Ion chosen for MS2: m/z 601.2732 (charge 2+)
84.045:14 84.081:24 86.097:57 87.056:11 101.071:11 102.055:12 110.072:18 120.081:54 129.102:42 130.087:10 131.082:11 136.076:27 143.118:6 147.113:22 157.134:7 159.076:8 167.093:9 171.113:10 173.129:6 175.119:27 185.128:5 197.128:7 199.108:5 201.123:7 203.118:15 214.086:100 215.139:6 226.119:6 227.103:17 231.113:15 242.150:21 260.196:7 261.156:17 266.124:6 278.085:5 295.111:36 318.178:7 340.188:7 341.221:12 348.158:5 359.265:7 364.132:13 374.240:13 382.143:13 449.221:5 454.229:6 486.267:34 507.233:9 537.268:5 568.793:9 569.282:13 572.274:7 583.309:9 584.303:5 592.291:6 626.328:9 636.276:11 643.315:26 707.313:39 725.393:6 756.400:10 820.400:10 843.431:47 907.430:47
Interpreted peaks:
175.119 y1 +R
507.233 y4 +QM(ox)G
636.276 y5 +E
707.313 y6 +A
820.400 y7 +I
907.430 y8 +S
295.111 b2 +FM(ox)
382.143 b3 +S
572.274 y5-CH4SO
643.315 y6-CH4SO
756.400 y7-CH4SO
843.431 y8-CH4SO
231.113 b2-CH4SO
364.132 b3-H2O
348.158 int. M(ox)SI
84.045 E-H2O immonium
86.097 L/I immonium
101.071 Q immonium
102.055 E immonium
120.081 F immonium
Potential peptides: {"FM(ox)SIAEQM(ox)GR": "99%"}
PTMs: oxidation on M2 and oxidation on M8; Chemical formula: C49H80N14O17S2; Monoisotopic mass: 1200.5267 Da; Intensity explained: 44%; Bonds covered: 6 of 9; Organism: Homo sapiens; Neutral mass: 1200.532 Da; Stretches of unproven order: F1-M2, Q7-G9

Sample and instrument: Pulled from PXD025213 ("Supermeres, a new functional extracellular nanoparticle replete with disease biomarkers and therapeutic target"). The analysed material came from Homo sapiens. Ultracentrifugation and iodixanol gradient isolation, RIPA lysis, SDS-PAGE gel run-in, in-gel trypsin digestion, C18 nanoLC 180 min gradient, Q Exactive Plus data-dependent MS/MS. Cleaved with trypsin. Fragmentation: HCD; instrument: Q Exactive Plus.